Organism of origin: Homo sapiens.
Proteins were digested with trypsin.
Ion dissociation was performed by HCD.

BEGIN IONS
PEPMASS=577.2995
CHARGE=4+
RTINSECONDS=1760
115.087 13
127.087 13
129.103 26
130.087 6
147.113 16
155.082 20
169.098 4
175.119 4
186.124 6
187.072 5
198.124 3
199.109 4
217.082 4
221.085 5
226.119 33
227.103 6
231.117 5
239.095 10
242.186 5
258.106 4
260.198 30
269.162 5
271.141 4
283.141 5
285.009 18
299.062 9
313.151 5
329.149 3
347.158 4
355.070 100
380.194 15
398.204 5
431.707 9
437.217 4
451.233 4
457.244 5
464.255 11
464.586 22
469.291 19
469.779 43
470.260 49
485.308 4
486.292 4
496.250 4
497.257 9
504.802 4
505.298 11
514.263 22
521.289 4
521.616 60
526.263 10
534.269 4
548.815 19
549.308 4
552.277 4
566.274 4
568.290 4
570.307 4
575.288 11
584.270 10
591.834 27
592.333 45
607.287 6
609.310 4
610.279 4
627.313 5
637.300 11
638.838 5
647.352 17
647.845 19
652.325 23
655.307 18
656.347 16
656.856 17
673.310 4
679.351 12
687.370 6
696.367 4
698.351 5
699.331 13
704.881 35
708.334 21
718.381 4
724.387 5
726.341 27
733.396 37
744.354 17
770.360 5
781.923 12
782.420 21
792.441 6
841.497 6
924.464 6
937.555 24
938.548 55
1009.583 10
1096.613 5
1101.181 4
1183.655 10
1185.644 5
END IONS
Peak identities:
y1 147.11
y2 260.20
y4 486.29
y7 841.50
y8 938.55
y8++ 469.78
y9 1009.58
y9++ 505.30
y10 1096.61
y10++ 548.82
y11 1183.66
y11++ 592.33
y12++ 656.35
y13++ 704.88
y13+++ 470.26
y14++ 733.40
y15++ 781.92
y15+++ 521.62
b7 673.31
b8 744.35
y1-H2O 129.10
y1-NH3 130.09
y2-H2O 242.19
y12-H2O++ 647.35
y12-NH3++ 647.85
y13-NH3++ 696.37
y14-H2O++ 724.39
b4-H2O 398.20
b6-H2O 584.27
b7-H2O 655.31
b8-H2O 726.34
int(PG-CO) 127.09
int(PG) 155.08
int(AP) 169.10
int(GK) 186.12
int(GE) 187.07
int(PQ-CO) 198.12
int(PQ[+0.9840]-CO) 199.11
int(PQ) 226.12
int(PQ[+0.9840]) 227.10
int(GPQ) 283.14
int(PQS) 313.15
int(GEAA) 329.15
int(PGPQ) 380.19
int(PAQRPQ[+0.9840]) 679.35
y15++ M+1 782.42
Matches:
1. ETGKGEAAPGPQSSAPAQRPQ[+0.9840]LK (70%)
2. ETGKGEAAPGPQSSAPAQ[+0.9840]RPQLK (25%)
From protein: Protein phosphatase 1 regulatory subunit 15A (PPP1R15A, O75807)
Location: 278-300
Measured neutral mass: 2305.169 Da